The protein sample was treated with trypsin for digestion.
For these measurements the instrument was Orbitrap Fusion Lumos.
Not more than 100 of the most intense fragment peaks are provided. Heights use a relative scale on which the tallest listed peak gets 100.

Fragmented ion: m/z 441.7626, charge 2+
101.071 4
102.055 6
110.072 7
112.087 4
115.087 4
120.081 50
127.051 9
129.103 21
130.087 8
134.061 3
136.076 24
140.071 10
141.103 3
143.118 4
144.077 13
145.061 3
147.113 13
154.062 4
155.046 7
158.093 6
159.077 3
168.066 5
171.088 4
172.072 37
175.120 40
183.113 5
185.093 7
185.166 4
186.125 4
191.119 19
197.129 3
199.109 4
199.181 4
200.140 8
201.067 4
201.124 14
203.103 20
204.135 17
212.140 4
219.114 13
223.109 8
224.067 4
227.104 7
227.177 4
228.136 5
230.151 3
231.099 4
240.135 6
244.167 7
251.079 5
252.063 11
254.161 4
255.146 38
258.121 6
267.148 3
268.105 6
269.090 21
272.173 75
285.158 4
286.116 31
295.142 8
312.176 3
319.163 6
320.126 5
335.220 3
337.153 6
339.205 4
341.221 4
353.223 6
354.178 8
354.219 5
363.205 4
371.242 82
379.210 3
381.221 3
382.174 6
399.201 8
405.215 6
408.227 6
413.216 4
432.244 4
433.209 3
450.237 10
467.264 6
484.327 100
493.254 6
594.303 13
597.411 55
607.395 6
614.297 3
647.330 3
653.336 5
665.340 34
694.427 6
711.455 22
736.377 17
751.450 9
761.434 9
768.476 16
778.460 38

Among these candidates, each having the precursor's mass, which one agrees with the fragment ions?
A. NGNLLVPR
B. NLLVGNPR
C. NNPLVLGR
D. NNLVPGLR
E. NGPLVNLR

A = NGNLLVPR. Matched b and y ions by option: 10 for A, 5 for B, 2 for C, 2 for D and 4 for E.

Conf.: 99%
Fragment ions:
y1+: 175.120
y2+: 272.173
y3+: 371.242
y4+: 484.327
y5+: 597.411
y6+: 711.455
y7+: 768.476
b2+: 172.072
b3+: 286.116
b4+: 399.201
y1-NH3+: 158.093
y2-H2O+: 254.161
y2-NH3+: 255.146
y3-NH3+: 354.219
y6-NH3+: 694.427
y7-NH3+: 751.450
b2-H2O+: 154.062
b2-NH3+: 155.046
b3-H2O+: 268.105
b3-NH3+: 269.090
b4-NH3+: 382.174
a2+: 144.077
a3+: 258.121
VP internal: 197.129
LL-CO internal: 199.181
NL-CO internal: 200.140
LL internal: 227.177
NL internal: 228.136
GNL internal: 285.158
NLL internal: 341.221
imm(R-NH3): 112.087